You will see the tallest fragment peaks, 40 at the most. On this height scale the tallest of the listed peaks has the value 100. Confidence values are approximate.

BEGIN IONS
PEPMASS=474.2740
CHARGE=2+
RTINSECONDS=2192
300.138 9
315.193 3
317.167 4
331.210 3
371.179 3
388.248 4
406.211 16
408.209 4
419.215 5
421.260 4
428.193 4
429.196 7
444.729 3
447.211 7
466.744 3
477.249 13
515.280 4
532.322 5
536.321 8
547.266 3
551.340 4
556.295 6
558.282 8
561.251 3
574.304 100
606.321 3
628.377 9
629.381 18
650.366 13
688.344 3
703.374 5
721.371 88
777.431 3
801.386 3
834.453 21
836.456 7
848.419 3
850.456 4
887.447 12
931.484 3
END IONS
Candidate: ILFPAMQK (prob. 0.99)
Modified residues: none
Molecular formula: C45H74N10O10S
Matched intensity: 59%
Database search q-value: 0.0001
Order not shown by the fragments: M6-K8
Peak identities: internal-PAM 300.138; y3 406.211; internal-PAMQ 428.193; y4 477.249; y5 574.304; y6 721.371; y7 834.453

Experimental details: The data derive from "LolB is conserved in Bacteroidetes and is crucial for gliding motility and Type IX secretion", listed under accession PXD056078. Material from Flavobacterium johnsoniae was analysed. Digestion was done with trypsin. Spectra were acquired on timsTOF Pro.